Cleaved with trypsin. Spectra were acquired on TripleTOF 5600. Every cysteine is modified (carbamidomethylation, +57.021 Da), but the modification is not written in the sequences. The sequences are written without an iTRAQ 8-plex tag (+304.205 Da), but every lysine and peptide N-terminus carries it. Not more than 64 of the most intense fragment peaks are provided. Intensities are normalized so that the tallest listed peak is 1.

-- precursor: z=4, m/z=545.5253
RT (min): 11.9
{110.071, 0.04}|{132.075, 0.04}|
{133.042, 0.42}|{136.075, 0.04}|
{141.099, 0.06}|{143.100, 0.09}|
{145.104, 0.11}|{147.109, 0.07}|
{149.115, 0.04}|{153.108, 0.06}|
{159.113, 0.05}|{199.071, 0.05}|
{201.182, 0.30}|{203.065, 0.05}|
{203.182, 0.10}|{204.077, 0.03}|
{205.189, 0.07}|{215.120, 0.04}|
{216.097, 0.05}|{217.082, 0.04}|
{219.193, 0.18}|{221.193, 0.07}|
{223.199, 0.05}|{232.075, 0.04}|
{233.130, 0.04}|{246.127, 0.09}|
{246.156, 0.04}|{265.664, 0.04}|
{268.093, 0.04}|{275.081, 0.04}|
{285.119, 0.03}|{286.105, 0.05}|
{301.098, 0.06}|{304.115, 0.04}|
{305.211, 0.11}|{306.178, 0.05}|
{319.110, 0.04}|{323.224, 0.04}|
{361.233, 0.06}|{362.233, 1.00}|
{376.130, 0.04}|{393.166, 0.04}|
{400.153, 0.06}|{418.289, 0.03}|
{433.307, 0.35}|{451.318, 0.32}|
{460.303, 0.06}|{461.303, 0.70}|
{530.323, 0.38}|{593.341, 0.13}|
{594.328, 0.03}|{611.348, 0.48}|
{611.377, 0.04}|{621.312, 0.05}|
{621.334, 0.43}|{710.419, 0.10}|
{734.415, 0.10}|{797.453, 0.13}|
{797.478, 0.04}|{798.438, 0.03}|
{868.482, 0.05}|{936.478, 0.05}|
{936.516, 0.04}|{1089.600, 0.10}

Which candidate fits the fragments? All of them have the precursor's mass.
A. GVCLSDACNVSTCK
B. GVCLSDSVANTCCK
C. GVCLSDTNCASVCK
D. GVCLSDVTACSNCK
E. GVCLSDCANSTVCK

C, namely GVCLSDTNCASVCK. Looking at matched b and y ions, we get 8 for A, 8 for B, 11 for C, 8 for D and 9 for E.

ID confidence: near certain, 99%
Fragment annotation:
133.04  imm. C(cam)
199.07  int DT-H2O
203.07  int SD
216.10  int TN
217.08  int DT
232.08  int CA
275.08  int NC
286.11  int SDT-H2O
304.12  int SDT
305.21  intact tag
306.18  y2++
362.23  b1
376.13  int TNC
433.31  a2
451.32  y1
461.30  b2
593.34  a3
594.33  y2-NH3
611.35  y2
621.33  b3
710.42  y3
734.42  b4
797.45  y4
868.48  y5
936.48  b6